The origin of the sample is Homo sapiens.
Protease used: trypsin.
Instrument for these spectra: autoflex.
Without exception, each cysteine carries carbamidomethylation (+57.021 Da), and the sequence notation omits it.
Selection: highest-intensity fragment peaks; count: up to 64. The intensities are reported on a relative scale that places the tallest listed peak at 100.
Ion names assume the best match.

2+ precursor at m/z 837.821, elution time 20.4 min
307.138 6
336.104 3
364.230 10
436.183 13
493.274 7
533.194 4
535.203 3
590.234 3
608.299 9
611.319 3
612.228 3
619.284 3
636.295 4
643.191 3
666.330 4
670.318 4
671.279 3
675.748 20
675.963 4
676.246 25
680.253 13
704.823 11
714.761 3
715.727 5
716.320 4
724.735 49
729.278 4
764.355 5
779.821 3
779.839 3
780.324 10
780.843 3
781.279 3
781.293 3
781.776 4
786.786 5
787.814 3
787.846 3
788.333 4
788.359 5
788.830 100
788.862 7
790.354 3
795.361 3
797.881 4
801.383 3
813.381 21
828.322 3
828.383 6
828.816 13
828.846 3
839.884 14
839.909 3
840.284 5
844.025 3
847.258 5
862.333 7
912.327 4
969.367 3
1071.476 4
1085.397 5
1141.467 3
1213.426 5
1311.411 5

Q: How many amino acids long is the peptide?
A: A total of 13 residues.

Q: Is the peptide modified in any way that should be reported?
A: The answer is yes: phosphorylation on S8.

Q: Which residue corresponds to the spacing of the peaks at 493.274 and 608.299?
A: It works out to 115.025, which fits aspartate (D) (residue mass 115.027).

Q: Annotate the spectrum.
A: 307.138 y2 | 436.183 y3 | 680.253 y5 | 847.258 y6 | 1311.411 y10 | 724.735 y11++ | 781.279 y12++ | 364.230 b3 | 493.274 b4 | 608.299 b5 | 828.383 b7 | 533.194 y4-H2O | 912.327 y7-H3PO4 | 969.367 y8-H3PO4 | 1213.426 y10-H3PO4 | 715.727 y11-H2O++ | 1141.467 b10-H3PO4 | 675.748 b11-H2O++ | 788.830 p-H3PO4++ | 828.816 p-H2O++ | 676.246 b11-H2O++ isotope | 781.776 y12++ isotope

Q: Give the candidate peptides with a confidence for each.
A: IIHEDGYS(+79.97)EDECK (99%)

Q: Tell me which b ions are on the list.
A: b3, b4, b5 and b7.

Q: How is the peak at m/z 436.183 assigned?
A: The m/z 436.183 peak is y3, meaning the last 3 residues (ECK), charge 1+.